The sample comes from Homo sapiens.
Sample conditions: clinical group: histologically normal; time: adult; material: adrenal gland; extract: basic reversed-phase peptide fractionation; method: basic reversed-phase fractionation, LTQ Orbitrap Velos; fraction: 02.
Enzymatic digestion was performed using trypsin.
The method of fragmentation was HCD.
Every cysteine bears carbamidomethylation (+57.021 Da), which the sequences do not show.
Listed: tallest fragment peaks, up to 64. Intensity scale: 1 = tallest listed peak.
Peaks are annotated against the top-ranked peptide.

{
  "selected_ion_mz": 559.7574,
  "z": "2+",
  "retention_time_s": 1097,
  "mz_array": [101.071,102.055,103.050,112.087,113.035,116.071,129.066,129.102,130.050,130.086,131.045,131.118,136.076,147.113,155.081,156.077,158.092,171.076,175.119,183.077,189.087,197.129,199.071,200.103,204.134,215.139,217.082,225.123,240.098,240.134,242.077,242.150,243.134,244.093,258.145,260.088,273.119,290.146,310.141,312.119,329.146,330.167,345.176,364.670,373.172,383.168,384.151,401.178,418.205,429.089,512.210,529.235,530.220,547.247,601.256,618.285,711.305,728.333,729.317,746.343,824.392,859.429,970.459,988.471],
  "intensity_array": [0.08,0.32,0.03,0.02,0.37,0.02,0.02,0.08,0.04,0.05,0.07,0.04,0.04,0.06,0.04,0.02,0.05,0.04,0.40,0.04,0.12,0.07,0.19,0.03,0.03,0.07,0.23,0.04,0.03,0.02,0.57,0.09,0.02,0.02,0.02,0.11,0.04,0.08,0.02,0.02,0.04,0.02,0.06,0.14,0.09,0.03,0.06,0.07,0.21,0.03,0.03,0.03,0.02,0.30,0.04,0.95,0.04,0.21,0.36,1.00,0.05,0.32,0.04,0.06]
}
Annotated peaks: 175.119 y1; 290.146 y2; 418.205 y3; 547.247 y4; 618.285 y5; 746.343 y6; 859.429 y7; 988.471 y8; 131.045 b1; 260.088 b2; 373.172 b3; 158.092 y1-NH3; 273.119 y2-NH3; 401.178 y3-NH3; 529.235 y4-H2O; 530.220 y4-NH3; 601.256 y5-NH3; 728.333 y6-H2O; 729.317 y6-NH3; 364.670 y6-H2O^2+; 970.459 y8-H2O; 242.077 b2-H2O; 103.050 a1; 345.176 a3; 200.103 internal QA; 215.139 internal EI-CO; 225.123 internal EI-H2O; 242.150 internal IQ; 243.134 internal EI; 244.093 internal QD; 329.146 internal QAE; 101.071 Q immonium; 102.055 E immonium; 112.087 R-NH3 immonium
Potential peptides: {"[+43.0058]-SEIQAEQDR": "99%"}
Mods: carbamylation on the N-terminus | Precursor mass error: +0.2 ppm | Intensity explained: 76% | Protein: MICOS complex subunit MIC60 (IMMT, Q16891) | Residues: 458-466 | Species: Homo sapiens